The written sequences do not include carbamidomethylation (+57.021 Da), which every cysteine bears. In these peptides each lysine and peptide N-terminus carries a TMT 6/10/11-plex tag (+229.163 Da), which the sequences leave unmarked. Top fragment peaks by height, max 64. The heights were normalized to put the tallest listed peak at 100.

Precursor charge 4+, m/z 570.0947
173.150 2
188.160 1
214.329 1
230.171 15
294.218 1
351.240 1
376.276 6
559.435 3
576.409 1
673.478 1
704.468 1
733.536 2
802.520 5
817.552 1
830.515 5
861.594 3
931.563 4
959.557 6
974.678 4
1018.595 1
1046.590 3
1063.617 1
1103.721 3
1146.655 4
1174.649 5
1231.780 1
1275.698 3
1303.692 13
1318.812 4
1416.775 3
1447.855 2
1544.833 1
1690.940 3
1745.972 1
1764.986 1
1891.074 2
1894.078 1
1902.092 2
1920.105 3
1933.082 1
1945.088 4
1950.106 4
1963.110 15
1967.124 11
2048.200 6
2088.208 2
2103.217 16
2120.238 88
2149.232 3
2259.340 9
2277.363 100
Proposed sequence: KNEESQEIQKK - 99%
Formula: C88[13C]16H177N21[15N]4O30; Monoisotopic mass: 2276.3511 Da; Bond coverage: 10 of 10; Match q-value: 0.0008; Source protein: Rho-associated protein kinase 2 (ROCK2, O75116); Residues: 438-448; Taxon: Homo sapiens; Measured neutral mass: 2276.350 Da; Residues the ladder does not order: none
Peak labels:
173.150 2 = ?
188.160 1 = ?
214.329 1 = ?
230.171 15 = whole tag
294.218 1 = b1^2
351.240 1 = b2^2
376.276 6 = y1
559.435 3 = a1
576.409 1 = ?
673.478 1 = a2
704.468 1 = ?
733.536 2 = y2
802.520 5 = a3
817.552 1 = ?
830.515 5 = b3
861.594 3 = y3
931.563 4 = a4
959.557 6 = b4
974.678 4 = y4
1018.595 1 = a5
1046.590 3 = b5
1063.617 1 = ?
1103.721 3 = y5
1146.655 4 = a6
1174.649 5 = b6
1231.780 1 = y6
1275.698 3 = a7
1303.692 13 = b7
1318.812 4 = y7
1416.775 3 = b8
1447.855 2 = y8
1544.833 1 = b9
1690.940 3 = y10
1745.972 1 = ?
1764.986 1 = ?
1891.074 2 = ?
1894.078 1 = ?
1902.092 2 = b10
1920.105 3 = ?
1933.082 1 = ?
1945.088 4 = ?
1950.106 4 = ?
1963.110 15 = ?
1967.124 11 = ?
2048.200 6 = ?
2088.208 2 = ?
2103.217 16 = ?
2120.238 88 = ?
2149.232 3 = ?
2259.340 9 = ?
2277.363 100 = parent

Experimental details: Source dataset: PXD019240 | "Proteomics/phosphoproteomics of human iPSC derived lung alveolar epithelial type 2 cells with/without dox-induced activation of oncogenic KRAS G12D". Biological source: Homo sapiens. Digest: trypsin. Instrument used: Q Exactive HF-X. Charge deconvolution was applied to those fragments whose charge was readable.